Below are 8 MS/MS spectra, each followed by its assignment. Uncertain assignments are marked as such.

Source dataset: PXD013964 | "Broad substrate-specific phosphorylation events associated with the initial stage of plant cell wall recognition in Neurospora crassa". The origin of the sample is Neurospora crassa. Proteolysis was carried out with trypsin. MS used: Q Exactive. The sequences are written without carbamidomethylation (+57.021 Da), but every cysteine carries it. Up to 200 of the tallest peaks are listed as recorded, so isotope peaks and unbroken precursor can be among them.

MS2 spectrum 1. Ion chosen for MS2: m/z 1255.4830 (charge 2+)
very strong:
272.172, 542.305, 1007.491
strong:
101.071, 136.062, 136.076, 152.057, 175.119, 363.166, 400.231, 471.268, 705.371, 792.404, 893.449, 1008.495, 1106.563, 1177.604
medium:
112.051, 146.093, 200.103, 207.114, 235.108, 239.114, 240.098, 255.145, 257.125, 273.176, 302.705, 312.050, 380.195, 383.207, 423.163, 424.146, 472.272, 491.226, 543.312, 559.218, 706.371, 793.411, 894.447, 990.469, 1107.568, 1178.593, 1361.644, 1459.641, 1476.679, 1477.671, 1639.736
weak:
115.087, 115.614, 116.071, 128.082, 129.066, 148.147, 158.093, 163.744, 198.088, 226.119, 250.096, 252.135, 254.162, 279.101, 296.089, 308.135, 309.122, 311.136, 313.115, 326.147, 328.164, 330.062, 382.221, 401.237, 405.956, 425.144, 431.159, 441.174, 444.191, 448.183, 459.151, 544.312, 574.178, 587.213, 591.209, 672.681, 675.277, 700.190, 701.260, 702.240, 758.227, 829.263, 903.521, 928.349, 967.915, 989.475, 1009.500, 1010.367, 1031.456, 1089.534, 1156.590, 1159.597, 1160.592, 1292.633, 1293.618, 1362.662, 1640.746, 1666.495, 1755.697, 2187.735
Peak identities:
- 101.071: imm(Q)
- 136.076: imm(Y)
- 158.093: y1-NH3
- 175.119: y1
- 200.103: int. AQ
- 207.114: a2
- 226.119: int. QP
- 235.108: b2
- 254.162: y2-H2O
- 255.145: y2-NH3
- 257.125: int. QQ
- 272.172: y2
- 273.176: y2 isotope
- 328.164: int. AQQ
- 363.166: b3
- 382.221: y3-H2O
- 383.207: y3-NH3
- 400.231: y3
- 401.237: y3 isotope
- 471.268: y4
- 472.272: y4 isotope
- 491.226: b4
- 542.305: y5
- 543.312: y5 isotope
- 544.312: y5 2nd isotope
- 675.277: b6-H3PO4
- 705.371: y6
- 706.371: y6 isotope
- 792.404: y7
- 793.411: y7 isotope
- 893.449: y8
- 894.447: y8 isotope
- 989.475: y9-H2O
- 990.469: y9-NH3
- 1007.491: y9
- 1008.495: y9 isotope
- 1009.500: y9 2nd isotope
- 1010.367: y17^2+
- 1089.534: y10-NH3
- 1106.563: y10
- 1107.568: y10 isotope
- 1159.597: y11-H2O
- 1160.592: y11-H2O isotope
- 1177.604: y11
- 1292.633: y12
- 1361.644: y13-H3PO4
- 1476.679: y14-H3PO4
- 1477.671: y14-H3PO4 isotope
- 1639.736: y15-H3PO4
- 1640.746: y15-H3PO4 isotope
Match: YAQQS[+79.9663]DYDS[+79.9663]DAVNTSYAAQPR
Est. probability: 99%
Alternative assignments: nothing close

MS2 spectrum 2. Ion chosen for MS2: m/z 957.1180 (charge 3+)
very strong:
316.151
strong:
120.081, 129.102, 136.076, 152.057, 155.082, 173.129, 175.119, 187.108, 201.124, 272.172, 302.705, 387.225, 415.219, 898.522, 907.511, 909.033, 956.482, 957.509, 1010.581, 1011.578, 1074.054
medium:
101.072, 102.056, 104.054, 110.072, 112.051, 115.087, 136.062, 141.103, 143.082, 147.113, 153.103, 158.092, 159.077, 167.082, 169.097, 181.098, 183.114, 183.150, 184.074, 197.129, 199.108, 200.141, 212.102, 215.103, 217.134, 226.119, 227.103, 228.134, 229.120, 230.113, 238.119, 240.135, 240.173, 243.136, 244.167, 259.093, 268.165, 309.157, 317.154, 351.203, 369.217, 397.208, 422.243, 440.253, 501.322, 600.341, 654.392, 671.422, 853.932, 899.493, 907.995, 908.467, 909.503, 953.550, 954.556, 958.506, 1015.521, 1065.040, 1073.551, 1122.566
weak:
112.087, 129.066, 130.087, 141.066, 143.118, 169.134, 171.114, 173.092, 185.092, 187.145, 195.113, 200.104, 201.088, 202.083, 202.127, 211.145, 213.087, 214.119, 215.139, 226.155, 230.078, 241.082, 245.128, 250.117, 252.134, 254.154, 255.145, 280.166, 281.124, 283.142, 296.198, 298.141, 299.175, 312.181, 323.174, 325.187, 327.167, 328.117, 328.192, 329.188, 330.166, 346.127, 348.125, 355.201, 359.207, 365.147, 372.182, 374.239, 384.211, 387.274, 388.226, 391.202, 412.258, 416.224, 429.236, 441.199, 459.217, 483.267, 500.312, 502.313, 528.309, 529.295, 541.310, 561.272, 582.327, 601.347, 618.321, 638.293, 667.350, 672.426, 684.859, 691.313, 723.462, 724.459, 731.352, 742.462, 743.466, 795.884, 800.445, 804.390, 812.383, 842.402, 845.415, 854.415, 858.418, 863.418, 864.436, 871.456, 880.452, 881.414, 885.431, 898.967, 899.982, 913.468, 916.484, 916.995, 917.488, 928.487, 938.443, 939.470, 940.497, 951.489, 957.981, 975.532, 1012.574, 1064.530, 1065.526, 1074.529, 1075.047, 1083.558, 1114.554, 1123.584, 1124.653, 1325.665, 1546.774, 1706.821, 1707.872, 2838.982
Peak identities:
- 101.072: imm(Q)
- 102.056: imm(E)
- 112.087: imm(R-NH3)
- 173.129: a2
- 183.114: b2-H2O
- 201.124: b2
- 202.127: b2 isotope
- 228.134: y2-H2O
- 229.120: y2-NH3
- 268.165: int. IPG
- 283.142: int. APN
- 298.141: b3-H2O
- 316.151: b3
- 317.154: b3 isotope
- 355.201: int. PEK
- 369.217: int. PGLT
- 374.239: y3
- 387.225: a4
- 388.226: a4 isotope
- 397.208: b4-H2O
- 415.219: b4
- 416.224: b4 isotope
- 440.253: int. PGLTA
- 500.312: a5
- 528.309: b5
- 582.327: y5-H2O
- 600.341: y5
- 601.347: y5 isotope
- 928.487: y8
- 938.443: y18-H3PO4^2+
- 1015.521: y9
Match: SLDVIPGLTAPNST[+79.9663]AGS[+79.9663]ISGRDPEKQV
Est. probability: 20%
Alternative assignments: SLDVIPGLTAPNS[+79.9663]TAGS[+79.9663]ISGRDPEKQV (15%); SLDVIPGLT[+79.9663]APNSTAGS[+79.9663]ISGRDPEKQV (10%); SLDVIPGLTAPNS[+79.9663]T[+79.9663]AGSISGRDPEKQV (5%); something unlisted (50%)
The doubt is over which residue is modified.

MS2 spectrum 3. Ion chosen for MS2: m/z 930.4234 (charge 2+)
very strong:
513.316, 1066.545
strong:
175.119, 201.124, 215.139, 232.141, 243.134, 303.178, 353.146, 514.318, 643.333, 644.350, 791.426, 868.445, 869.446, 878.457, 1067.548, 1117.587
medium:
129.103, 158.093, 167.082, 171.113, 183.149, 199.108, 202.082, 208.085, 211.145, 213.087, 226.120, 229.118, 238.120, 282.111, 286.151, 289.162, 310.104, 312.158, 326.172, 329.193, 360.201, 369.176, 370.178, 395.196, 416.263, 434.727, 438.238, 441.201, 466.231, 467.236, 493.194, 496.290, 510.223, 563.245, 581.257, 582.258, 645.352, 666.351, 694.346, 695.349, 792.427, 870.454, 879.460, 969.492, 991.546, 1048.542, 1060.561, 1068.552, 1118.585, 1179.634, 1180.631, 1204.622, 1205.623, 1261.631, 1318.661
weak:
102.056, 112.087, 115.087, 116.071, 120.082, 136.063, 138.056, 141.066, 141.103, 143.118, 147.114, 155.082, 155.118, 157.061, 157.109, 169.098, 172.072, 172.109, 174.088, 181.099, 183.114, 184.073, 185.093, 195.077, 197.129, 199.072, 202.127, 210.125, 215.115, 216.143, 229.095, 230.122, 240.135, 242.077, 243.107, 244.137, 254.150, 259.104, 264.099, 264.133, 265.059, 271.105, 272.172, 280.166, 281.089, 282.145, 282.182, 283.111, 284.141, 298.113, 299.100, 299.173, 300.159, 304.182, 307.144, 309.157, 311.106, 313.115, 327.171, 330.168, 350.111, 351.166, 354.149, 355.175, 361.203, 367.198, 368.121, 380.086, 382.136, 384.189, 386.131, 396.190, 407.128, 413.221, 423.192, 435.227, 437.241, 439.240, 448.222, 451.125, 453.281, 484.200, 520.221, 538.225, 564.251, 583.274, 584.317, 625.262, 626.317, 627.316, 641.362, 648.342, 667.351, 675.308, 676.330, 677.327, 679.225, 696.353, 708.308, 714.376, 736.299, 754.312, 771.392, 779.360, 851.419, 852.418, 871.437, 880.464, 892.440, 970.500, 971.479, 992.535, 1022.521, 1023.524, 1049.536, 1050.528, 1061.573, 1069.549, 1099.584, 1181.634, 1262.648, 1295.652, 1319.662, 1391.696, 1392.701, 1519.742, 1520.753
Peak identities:
- 102.056: imm(E)
- 112.087: imm(R-NH3)
- 120.082: imm(F)
- 157.109: y1-H2O
- 158.093: y1-NH3
- 172.072: int. NG
- 174.088: int. SN-CO
- 175.119: y1
- 183.114: int. LS-H2O
- 183.149: int. PI-CO
- 184.073: int. SN-H2O
- 201.124: int. LS
- 202.082: int. SN
- 202.127: int. LS isotope
- 211.145: int. PI
- 215.115: y2-NH3
- 215.139: a2
- 216.143: a2 isotope
- 229.095: int. NGG
- 232.141: y2
- 243.134: b2
- 244.137: b2 isotope
- 259.104: int. SNG
- 281.089: int. S[+79.9663]L
- 282.182: int. PIA
- 286.151: y3-NH3
- 303.178: y3
- 304.182: y3 isotope
- 312.158: b3-H2O
- 330.168: b3
- 350.111: int. S[+79.9663]LS-H2O
- 368.121: int. S[+79.9663]LS
- 413.221: int. MPIA
- 416.263: y4
- 484.200: b5-NH3
- 496.290: y5-NH3
- 513.316: y5
- 514.318: y5 isotope
- 644.350: y6
- 645.352: y6 isotope
- 791.426: y7
- 792.427: y7 isotope
- 878.457: y8
- 879.460: y8 isotope
- 880.464: y8 2nd isotope
- 991.546: y9
- 1060.561: y10-H3PO4
- 1061.573: y10-H3PO4 isotope
- 1117.587: y11-H3PO4
- 1118.585: y11-H3PO4 isotope
- 1204.622: y12-H3PO4
- 1205.623: y12-H3PO4 isotope
- 1261.631: y13-H3PO4
- 1318.661: y14-H3PO4
- 1319.662: y14-H3PO4 isotope
- 1519.742: y16-H3PO4
- 1520.753: y16-H3PO4 isotope
Match: LESNGGSGS[+79.9663]LSFMPIAGR
Est. probability: 98%
Alternative assignments: nothing close

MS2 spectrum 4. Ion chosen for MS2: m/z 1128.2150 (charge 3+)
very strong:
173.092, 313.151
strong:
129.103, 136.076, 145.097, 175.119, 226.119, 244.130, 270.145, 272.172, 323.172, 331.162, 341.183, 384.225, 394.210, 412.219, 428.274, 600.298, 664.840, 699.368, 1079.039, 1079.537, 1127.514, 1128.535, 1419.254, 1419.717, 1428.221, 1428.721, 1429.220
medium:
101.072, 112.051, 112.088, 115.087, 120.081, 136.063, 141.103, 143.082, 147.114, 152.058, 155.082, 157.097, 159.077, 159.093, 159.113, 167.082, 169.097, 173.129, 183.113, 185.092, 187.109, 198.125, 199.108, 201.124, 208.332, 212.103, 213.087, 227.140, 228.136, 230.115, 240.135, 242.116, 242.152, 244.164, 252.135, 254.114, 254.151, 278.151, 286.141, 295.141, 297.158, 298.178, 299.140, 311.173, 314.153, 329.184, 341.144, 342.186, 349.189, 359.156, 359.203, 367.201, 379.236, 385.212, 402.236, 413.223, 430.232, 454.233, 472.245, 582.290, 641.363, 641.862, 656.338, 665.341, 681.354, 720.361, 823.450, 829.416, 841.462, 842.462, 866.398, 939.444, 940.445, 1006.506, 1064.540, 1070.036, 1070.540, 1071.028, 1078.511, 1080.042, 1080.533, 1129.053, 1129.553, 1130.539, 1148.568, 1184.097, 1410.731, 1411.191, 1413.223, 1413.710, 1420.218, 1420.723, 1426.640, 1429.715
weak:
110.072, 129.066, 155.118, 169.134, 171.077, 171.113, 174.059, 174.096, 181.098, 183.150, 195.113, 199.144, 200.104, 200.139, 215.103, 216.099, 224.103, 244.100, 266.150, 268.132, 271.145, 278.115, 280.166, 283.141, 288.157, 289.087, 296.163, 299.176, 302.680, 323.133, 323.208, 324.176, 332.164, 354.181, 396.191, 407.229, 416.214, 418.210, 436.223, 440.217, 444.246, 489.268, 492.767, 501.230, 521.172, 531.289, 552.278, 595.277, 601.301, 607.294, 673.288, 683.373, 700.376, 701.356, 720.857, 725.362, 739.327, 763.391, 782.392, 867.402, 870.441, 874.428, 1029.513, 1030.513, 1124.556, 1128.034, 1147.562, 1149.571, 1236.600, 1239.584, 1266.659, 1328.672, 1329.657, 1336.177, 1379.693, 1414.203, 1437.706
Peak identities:
- 101.072: imm(Q)
- 112.088: imm(R-NH3)
- 120.081: imm(F)
- 145.097: a2
- 155.082: b2-H2O
- 173.092: b2
- 174.096: b2 isotope
- 175.119: y1
- 212.103: int. AAS-H2O
- 226.119: b3-H2O
- 230.115: int. AAS
- 244.130: b3
- 268.132: int. PST-H2O
- 270.145: int. SSL-H2O
- 286.141: int. PST
- 288.157: int. SSL
- 311.173: int. SLQ-H2O
- 313.151: b4-H2O
- 314.153: b4-H2O isotope
- 329.184: int. SLQ
- 331.162: b4
- 332.164: b4 isotope
- 354.181: int. QPQ
- 359.156: int. PSSS
- 385.212: int. VPST
- 402.236: a5
- 412.219: b5-H2O
- 413.223: b5-H2O isotope
- 416.214: int. SSLQ
- 428.274: y3
- 430.232: b5
- 472.245: int. PSSSL
- 501.230: int. PSTQS
- 552.278: y10-H3PO4^2+
- 595.277: y4
- 600.298: int. PSSSLQ
- 601.301: int. PSSSLQ isotope
- 664.840: y12-H3PO4^2+
- 665.341: y12-H3PO4^2+ isotope
- 701.356: b8
- 739.327: y6
- 841.462: y8-H3PO4
- 842.462: y8-H3PO4 isotope
- 939.444: y8
- 940.445: y8 isotope
- 1029.513: b11
- 1030.513: y19-H3PO4^2+
- 1079.039: y20-H3PO4^2+
- 1079.537: y20-H3PO4^2+ isotope
- 1080.042: y20-H3PO4^2+ 2nd isotope
- 1328.672: y12-H3PO4
- 1336.177: y25-H3PO4^2+
- 1379.693: y26-H3PO4^2+
- 1426.640: y12
- 1428.221: y27-H3PO4^2+
- 1428.721: y27-H3PO4^2+ isotope
- 1429.220: y27-H3PO4^2+ 2nd isotope
- 1429.715: y27-H3PO4^2+ 3rd isotope
Match: TAASVPSSSLQVPSTQSSIQPQFDSLGSS[+79.9663]PRR
Est. probability: 75%
Alternative assignments: TAASVPSSSLQVPSTQSSIQPQFDSLGS[+79.9663]SPRR (10%); TAASVPSSSLQVPSTQSSIQPQFDS[+79.9663]LGSSPRR (5%)
The doubt is over which residue is modified.

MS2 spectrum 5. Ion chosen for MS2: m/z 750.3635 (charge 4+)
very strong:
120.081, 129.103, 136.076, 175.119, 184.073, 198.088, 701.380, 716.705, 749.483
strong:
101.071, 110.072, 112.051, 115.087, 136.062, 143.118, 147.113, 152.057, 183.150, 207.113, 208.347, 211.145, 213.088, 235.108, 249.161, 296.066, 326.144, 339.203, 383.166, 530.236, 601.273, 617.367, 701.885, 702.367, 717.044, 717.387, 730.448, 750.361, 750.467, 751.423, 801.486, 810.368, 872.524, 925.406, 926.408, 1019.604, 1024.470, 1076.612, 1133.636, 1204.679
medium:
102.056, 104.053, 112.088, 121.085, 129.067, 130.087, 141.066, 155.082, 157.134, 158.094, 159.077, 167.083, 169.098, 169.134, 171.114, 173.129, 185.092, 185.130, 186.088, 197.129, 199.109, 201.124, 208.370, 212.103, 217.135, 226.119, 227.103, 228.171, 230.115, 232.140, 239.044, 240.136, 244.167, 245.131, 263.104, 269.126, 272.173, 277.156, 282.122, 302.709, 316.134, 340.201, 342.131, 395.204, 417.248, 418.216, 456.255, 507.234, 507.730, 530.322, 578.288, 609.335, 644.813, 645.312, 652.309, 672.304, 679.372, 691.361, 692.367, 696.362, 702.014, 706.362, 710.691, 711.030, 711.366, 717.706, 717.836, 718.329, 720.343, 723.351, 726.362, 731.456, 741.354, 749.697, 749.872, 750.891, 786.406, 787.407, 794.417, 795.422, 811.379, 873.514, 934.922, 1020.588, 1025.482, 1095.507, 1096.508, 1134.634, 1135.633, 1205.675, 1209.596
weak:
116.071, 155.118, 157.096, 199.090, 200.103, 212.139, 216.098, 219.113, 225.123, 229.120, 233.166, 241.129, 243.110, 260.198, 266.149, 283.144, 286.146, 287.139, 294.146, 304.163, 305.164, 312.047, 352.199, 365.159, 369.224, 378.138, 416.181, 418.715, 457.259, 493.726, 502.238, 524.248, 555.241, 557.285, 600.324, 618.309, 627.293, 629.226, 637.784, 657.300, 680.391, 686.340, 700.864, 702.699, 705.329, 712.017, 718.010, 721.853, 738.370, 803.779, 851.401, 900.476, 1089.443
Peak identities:
- 101.071: a1
- 102.056: imm(E)
- 112.088: imm(R-NH3)
- 136.076: imm(Y)
- 158.094: y1-NH3
- 175.119: y1
- 232.140: y2
- 243.110: b2
- 395.204: y3
- 524.248: y4
- 652.309: y5
- 705.329: y6-H2O
- 723.351: y6
- 726.362: b15-H3PO4^2+
- 750.361: p^4+
- 810.368: y7
- 925.406: y8
- 926.408: y8 isotope
- 1024.470: y9
- 1025.482: y9 isotope
- 1095.507: y10
- 1096.508: y10 isotope
Match: QNS[+79.9663]TATKEPSVAGTPLQIAVDSAQEYGR
Est. probability: 30%
Alternative assignments: QNST[+79.9663]ATKEPSVAGTPLQIAVDSAQEYGR (15%); QNSTATKEPS[+79.9663]VAGTPLQIAVDSAQEYGR (15%); QNSTAT[+79.9663]KEPSVAGTPLQIAVDSAQEYGR (15%); something unlisted (25%)
The doubt is over which residue is modified.

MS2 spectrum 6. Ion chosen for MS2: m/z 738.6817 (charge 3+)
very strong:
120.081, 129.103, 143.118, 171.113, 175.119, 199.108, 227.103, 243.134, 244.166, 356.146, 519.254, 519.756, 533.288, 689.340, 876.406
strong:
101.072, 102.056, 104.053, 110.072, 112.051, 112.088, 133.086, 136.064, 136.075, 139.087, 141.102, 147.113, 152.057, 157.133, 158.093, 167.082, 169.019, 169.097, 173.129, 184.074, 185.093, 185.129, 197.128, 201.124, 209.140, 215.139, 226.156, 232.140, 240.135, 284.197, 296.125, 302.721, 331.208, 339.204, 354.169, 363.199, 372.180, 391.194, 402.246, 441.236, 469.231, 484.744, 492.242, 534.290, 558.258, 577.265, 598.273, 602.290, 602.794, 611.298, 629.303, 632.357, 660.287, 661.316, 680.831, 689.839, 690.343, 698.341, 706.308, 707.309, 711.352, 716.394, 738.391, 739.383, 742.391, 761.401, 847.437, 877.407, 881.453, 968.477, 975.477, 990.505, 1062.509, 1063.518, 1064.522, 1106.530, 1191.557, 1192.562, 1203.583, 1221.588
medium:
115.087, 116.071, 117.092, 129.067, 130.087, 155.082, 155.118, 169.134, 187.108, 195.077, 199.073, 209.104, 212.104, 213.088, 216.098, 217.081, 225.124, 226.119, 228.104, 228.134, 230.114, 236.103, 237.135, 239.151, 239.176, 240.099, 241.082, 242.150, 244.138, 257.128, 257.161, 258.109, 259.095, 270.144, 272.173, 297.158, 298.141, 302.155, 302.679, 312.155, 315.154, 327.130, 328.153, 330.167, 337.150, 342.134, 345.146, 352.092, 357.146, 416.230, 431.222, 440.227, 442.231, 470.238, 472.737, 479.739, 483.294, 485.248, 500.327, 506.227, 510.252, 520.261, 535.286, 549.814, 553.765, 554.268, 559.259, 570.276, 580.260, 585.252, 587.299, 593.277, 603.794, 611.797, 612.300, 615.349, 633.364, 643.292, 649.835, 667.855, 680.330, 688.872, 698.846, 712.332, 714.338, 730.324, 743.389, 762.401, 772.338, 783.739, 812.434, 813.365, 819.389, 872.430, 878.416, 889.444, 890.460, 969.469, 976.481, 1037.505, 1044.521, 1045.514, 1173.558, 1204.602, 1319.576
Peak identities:
- 102.056: imm(E)
- 110.072: imm(H)
- 112.088: imm(R-NH3)
- 157.133: a2
- 158.093: y1-NH3
- 175.119: y1
- 185.129: b2
- 315.154: y5^2+
- 363.199: y3
- 484.744: y8^2+
- 485.248: y8^2+ isotope
- 492.242: y4
- 519.254: y9-H3PO4^2+
- 519.756: y9-H3PO4^2+ isotope
- 520.261: y9-H3PO4^2+ 2nd isotope
- 629.303: y5
- 660.287: y11^2+
- 742.391: y6
- 743.389: y6 isotope
- 772.338: y13-H2O^2+
- 968.477: y8
- 1037.505: y9-H3PO4
- 1221.588: y11-H3PO4
- 1319.576: y11
Match: IAPEEIELPSS[+79.9663]PELHETSR
Est. probability: 90%
Alternative assignments: IAPEEIELPS[+79.9663]SPELHETSR (5%)
The doubt is over which residue is modified.

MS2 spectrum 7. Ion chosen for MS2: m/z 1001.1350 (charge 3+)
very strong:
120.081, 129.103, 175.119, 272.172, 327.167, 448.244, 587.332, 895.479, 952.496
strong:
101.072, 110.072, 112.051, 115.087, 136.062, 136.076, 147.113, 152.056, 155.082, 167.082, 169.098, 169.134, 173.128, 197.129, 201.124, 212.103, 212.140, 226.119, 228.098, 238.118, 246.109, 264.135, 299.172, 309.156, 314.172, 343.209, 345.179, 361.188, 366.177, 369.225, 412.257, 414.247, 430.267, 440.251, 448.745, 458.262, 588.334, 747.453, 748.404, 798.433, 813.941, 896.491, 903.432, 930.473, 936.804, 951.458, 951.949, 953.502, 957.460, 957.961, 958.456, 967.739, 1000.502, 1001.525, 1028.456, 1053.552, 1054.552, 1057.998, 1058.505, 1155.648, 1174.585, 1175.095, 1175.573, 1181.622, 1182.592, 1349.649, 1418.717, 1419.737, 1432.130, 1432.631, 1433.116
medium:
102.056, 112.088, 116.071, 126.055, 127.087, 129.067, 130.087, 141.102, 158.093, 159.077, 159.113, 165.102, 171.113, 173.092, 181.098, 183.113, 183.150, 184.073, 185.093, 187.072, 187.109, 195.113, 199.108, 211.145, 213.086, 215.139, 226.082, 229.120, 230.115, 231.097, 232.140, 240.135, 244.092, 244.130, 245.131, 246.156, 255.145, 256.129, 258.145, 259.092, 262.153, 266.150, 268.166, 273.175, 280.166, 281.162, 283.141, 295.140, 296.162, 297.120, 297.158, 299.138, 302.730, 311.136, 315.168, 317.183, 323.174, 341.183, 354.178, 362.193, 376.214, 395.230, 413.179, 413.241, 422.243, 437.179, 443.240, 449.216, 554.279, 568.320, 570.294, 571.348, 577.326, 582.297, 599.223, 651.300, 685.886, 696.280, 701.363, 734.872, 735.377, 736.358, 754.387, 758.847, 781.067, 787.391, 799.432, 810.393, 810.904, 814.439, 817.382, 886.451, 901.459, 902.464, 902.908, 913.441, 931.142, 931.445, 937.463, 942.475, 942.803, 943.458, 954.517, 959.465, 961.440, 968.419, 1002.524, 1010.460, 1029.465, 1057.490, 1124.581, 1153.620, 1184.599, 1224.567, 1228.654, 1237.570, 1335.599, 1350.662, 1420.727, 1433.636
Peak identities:
- 112.088: imm(R-NH3)
- 120.081: imm(F)
- 158.093: y1-NH3
- 159.077: b2
- 175.119: y1
- 212.103: int. GAT-H2O
- 226.119: int. GSV-H2O
- 228.098: b3-H2O
- 230.115: int. GAT
- 238.118: int. PSA-H2O
- 244.130: int. GSV
- 246.109: b3
- 255.145: y2-NH3
- 256.129: int. PSA
- 272.172: y2
- 273.175: y2 isotope
- 297.158: int. SNL-H2O
- 309.156: int. PPN
- 315.168: int. SNL
- 317.183: a4
- 327.167: b4-H2O
- 343.209: y3
- 345.179: b4
- 366.177: int. GPPN
- 430.267: a5
- 440.251: b5-H2O
- 448.244: y8^2+
- 448.745: y8^2+ isotope
- 458.262: b5
- 554.279: y11-NH3^2+
- 570.294: int. PSASNL
- 582.297: y12-H2O^2+
- 587.332: y5
- 588.334: y5 isotope
- 758.847: y15^2+
- 798.433: y7
- 799.432: y7 isotope
- 895.479: y8
- 902.464: y19-H3PO4^2+
- 951.458: y19^2+
- 952.496: y9
- 953.502: y9 isotope
- 1053.552: y10
- 1054.552: y10 isotope
- 1124.581: y11
- 1181.622: y12
- 1418.717: y15-H3PO4
Match: TGSVLPPPS[+79.9663]PSASNLPS[+79.9663]AGATGPPNPFAPR
Est. probability: 75%
Alternative assignments: TGSVLPPPSPS[+79.9663]ASNLPS[+79.9663]AGATGPPNPFAPR (10%); TGSVLPPPS[+79.9663]PSAS[+79.9663]NLPSAGATGPPNPFAPR (10%)
The doubt is over which residue is modified.

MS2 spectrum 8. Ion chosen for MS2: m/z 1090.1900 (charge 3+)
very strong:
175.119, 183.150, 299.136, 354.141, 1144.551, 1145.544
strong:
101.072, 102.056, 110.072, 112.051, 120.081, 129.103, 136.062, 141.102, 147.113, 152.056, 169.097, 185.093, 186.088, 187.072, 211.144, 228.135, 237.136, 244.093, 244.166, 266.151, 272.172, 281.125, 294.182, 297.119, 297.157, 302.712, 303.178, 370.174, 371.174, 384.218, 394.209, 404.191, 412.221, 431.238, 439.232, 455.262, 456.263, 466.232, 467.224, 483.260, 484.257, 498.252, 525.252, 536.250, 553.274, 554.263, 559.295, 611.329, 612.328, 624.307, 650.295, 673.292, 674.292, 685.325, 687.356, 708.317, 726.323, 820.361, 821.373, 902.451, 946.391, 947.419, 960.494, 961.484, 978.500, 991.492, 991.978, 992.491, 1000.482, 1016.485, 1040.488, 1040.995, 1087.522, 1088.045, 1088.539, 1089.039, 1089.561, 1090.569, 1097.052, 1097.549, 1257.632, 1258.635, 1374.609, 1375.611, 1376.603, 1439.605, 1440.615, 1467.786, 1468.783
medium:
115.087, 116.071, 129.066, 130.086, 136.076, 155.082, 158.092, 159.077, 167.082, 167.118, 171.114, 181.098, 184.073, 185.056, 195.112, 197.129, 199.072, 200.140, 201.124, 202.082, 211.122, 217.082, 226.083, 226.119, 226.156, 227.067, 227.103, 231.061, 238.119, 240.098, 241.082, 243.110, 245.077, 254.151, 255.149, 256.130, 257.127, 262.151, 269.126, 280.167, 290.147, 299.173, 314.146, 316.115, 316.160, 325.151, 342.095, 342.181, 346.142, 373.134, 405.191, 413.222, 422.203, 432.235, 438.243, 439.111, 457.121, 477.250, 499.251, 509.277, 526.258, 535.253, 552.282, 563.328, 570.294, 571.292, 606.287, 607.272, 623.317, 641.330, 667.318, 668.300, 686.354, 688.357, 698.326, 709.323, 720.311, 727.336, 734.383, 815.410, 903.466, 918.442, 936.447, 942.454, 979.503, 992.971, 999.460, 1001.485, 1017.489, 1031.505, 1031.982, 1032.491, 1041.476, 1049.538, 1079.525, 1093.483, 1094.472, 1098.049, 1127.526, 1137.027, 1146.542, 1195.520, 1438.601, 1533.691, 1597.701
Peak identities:
- 101.072: a1
- 158.092: a2
- 175.119: y1
- 184.073: int. GGS-H2O
- 186.088: b2
- 202.082: int. GGS
- 243.110: int. GQG
- 266.151: int. PPA
- 281.125: int. SNP-H2O
- 297.119: b3-NH3
- 297.157: int. PAQ
- 299.136: int. SNP
- 299.173: int. QGL
- 303.178: y2
- 314.146: b3
- 354.141: b4-NH3
- 394.209: int. PPAQ
- 412.221: int. LSNP
- 413.222: int. LSNP isotope
- 431.238: y3
- 467.224: b5-NH3
- 484.257: b5
- 525.252: int. PPAQM
- 526.258: int. PPAQM isotope
- 535.253: y9-H2O^2+
- 553.274: b6-H2O
- 554.263: b6-NH3
- 559.295: y4
- 667.318: b7-H2O
- 668.300: b7-NH3
- 685.325: b7
- 687.356: y5
- 688.357: y5 isotope
- 734.383: y13^2+
- 815.410: y6
- 902.451: y7
- 978.500: b10-H3PO4
- 979.503: b10-H3PO4 isotope
- 991.492: y19-NH3^2+
- 999.460: y8-NH3
- 1016.485: y8
- 1017.489: y8 isotope
- 1087.522: y9
- 1088.045: y21-H2O^2+
- 1088.539: y21-H2O^2+ isotope
- 1089.039: y21-H2O^2+ 2nd isotope
- 1097.052: y21^2+
- 1097.549: y21^2+ isotope
- 1098.049: y21^2+ 2nd isotope
- 1127.526: y10-NH3
- 1144.551: y10
- 1257.632: y11
- 1258.635: y11 isotope
- 1467.786: y13
- 1468.783: y13 isotope
Match: QGQGLSNPLT[+79.9663]PPAQMGGSPIIGANSQQQQQR
Est. probability: 60%
Alternative assignments: QGQGLSNPLTPPAQMGGS[+79.9663]PIIGANSQQQQQR (40%)
The doubt is over which residue is modified.